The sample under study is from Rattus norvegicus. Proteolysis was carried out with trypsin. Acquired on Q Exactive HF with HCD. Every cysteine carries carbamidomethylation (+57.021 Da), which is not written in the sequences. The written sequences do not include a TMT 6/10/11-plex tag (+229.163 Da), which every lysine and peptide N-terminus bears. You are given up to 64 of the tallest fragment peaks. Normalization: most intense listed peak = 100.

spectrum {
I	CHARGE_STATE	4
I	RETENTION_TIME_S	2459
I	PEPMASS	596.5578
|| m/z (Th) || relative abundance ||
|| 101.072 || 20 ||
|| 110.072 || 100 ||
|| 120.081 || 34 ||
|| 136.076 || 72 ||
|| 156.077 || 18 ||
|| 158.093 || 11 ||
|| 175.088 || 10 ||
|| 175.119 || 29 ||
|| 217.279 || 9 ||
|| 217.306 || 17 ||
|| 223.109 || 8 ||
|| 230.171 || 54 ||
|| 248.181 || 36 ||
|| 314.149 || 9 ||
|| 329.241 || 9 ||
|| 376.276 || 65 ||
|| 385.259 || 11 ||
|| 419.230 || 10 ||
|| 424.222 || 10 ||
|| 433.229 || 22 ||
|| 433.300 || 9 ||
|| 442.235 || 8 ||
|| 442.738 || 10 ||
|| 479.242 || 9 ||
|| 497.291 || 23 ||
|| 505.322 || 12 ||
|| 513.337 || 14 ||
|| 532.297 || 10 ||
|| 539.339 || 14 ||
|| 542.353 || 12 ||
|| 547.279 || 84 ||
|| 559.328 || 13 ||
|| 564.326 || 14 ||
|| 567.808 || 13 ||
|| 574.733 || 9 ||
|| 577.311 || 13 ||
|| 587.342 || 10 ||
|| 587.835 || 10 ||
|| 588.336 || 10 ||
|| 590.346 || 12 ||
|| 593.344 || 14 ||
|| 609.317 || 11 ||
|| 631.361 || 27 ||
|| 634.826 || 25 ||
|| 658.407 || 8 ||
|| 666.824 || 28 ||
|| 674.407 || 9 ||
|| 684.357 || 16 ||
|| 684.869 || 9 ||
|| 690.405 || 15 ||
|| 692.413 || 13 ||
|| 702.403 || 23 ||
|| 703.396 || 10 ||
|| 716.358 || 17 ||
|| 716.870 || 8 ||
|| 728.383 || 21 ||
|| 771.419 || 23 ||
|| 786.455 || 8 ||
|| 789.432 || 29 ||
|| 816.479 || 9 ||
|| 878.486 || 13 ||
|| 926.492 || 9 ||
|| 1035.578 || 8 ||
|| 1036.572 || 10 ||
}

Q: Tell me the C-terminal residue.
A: Lysine, symbol K.

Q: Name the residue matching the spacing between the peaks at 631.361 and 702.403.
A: gap=71.042; residue=alanine (A); residue mass=71.037

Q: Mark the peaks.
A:
376.276 y1
513.337 y2
609.317 y7²⁺
666.824 y8²⁺
716.358 y9²⁺
631.361 b5
702.403 b6
789.432 b7
577.311 y7-CH4SO²⁺
634.826 y8-CH4SO²⁺
684.357 y9-CH4SO²⁺
771.419 b7-H2O
674.407 a6
110.072 H immonium
120.081 F immonium
136.076 Y immonium
230.171 cleaved tag

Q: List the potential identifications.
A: {"SLSGGASYVDFLCHM[Oxidation]HK": "confident"}

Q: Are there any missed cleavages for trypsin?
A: Zero.

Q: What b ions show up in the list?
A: b5, b6 and b7.

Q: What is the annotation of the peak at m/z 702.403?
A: m/z 702.403 is b6: the first 6 residues (SLSGGA), charge 1+.

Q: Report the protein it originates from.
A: SEC24 homolog C, COPII coat complex component (Sec24c, A0A0G2K626), residues 1095 to 1111.